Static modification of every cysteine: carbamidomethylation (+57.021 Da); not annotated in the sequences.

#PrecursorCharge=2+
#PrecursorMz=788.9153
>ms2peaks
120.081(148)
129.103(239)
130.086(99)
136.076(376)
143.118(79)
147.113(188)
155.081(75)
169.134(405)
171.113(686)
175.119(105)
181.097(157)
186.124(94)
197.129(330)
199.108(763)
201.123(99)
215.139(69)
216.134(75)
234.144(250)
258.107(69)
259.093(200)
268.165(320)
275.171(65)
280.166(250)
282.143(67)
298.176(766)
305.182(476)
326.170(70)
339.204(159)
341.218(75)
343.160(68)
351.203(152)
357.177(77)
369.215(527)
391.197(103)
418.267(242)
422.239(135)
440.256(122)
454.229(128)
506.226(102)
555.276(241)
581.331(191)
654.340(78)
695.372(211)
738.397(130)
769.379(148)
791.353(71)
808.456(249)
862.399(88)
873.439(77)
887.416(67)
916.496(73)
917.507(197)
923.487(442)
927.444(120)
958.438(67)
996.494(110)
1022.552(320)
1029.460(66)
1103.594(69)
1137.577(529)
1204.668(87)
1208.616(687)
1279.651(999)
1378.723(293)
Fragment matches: 129.103 y1-H2O, 130.086 y1-NH3, 136.076 immonium Y, 147.113 y1, 169.134 PV-CO internal, 171.113 a2, 181.097 b2-H2O, 197.129 PV internal, 199.108 b2, 216.134 y2-H2O, 234.144 y2, 258.107 AAD internal, 268.165 PVA internal, 280.166 b3-H2O, 298.176 b3, 305.182 y3, 339.204 PVAA internal, 341.218 a4, 343.160 DLN internal, 351.203 b4-H2O, 357.177 VAAD internal, 369.215 b4, 391.197 LNY internal, 418.267 y4, 422.239 b5-H2O, 440.256 b5, 454.229 PVAAD internal, 506.226 DLNY internal, 555.276 b6, 581.331 y5, 654.340 b7, 695.372 y6, 738.397 y14 2+, 769.379 b8, 808.456 y7, 923.487 y8, 996.494 b10, 1022.552 y9, 1137.577 y10, 1208.616 y11, 1279.651 y12, 1378.723 y13
Rank 1: TPVAADVDLNYIASK
Chance of being right: 0.99
Mods: none
Precursor error: +1.0 ppm
Share of listed intensity explained: 85%
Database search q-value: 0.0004
Source protein: Cell division control protein 48 (BJF96_g9658, A0A2J8CQ02)
Species: Verticillium dahliae

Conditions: Source organism: Verticillium dahliae JR2. The enzyme used for digestion was trypsin. What were the spectra measured on? Q Exactive HF. The software merged each recognised isotope cluster into one peak at charge 1.